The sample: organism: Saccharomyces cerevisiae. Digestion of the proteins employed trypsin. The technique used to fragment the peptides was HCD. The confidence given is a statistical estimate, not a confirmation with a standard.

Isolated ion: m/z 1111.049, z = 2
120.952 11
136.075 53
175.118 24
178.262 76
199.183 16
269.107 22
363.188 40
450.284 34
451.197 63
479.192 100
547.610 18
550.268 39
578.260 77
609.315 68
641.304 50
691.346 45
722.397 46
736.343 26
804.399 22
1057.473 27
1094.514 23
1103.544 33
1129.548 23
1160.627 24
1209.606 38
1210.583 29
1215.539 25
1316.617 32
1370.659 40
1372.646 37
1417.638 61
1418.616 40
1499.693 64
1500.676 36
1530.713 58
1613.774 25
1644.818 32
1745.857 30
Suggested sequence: ILNHMIETGAEYIMELTDK
Assignment confidence: probable, 90%
PTMs: none
Molecular formula: C97H157N23O32S2
Theoretical neutral mass: 2220.0806 Da
Bonds covered: 8 of 18
Neutral mass: 2220.083 Da
Assigned peaks: 136.075 is immonium Y | 199.183 is a2 | 363.188 is y3 | 609.315 is b5 | 722.397 is b6 | 736.343 is y6 | 1209.606 is b11 | 1370.659 is y12 | 1372.646 is b12 | 1499.693 is y13 | 1745.857 is b15